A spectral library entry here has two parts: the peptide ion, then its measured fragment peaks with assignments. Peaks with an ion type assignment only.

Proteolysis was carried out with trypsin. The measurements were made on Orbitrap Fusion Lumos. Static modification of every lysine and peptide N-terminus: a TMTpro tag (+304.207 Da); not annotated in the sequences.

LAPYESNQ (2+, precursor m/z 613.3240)
147.076 13 y1
202.082 4 internal-SN
244.092 8 y2-17
261.120 8 y2
305.214 5 whole tag
331.123 5 y3-17
390.165 7 internal-PYE
390.303 8 a1
418.297 39 b1
459.186 2 y4-18
461.338 5 a2
477.196 1 y4
489.334 100 b2
586.388 3 b3
721.455 11 a4
749.450 24 b4
850.495 5 a5
878.493 11 b5
947.514 3 b6-18
965.522 2 b6
1079.571 2 b7
Confidence in the match: confident, 99%